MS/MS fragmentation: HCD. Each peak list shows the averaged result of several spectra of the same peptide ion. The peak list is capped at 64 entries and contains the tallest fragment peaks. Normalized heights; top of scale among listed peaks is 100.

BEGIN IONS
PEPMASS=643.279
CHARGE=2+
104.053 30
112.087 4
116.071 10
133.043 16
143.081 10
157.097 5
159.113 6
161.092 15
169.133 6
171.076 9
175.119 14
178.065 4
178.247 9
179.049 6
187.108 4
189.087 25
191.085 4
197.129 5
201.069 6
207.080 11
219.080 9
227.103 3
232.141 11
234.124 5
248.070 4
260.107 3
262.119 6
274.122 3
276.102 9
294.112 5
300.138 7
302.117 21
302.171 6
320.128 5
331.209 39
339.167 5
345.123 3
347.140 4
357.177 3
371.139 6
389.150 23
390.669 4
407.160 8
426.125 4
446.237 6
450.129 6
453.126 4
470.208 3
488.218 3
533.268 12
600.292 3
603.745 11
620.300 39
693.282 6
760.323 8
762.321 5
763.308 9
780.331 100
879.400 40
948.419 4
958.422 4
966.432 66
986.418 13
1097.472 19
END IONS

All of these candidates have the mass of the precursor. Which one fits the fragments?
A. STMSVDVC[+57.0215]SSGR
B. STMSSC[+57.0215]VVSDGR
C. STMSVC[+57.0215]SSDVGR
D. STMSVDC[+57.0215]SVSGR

Result: C, STMSVC[+57.0215]SSDVGR.

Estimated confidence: 99%
Fragment matches:
imm(M)	104.053
imm(R-NH3)	112.087
imm(C(cam))	133.043
internal-VG	157.097
internal-SV-CO	159.113
a2	161.092
b2-H2O	171.076
y1	175.119
internal-SV	187.108
b2	189.087
internal-MS-CO	191.085
internal-MS-H2O	201.069
internal-MS	219.080
y2	232.141
internal-C[+57.0215]S	248.070
internal-VC[+57.0215]	260.107
b3-H2O	302.117
b3	320.128
y3	331.209
internal-SVC[+57.0215]	347.140
b4-H2O	389.150
y7++	390.669
b4	407.160
y4	446.237
internal-C[+57.0215]SSD	450.129
b5-H2O	488.218
y5	533.268
y6	620.300
y7-H2O	762.321
y7-NH3	763.308
y7	780.331
y8	879.400
y9-H2O	948.419
y9	966.432
y10	1097.472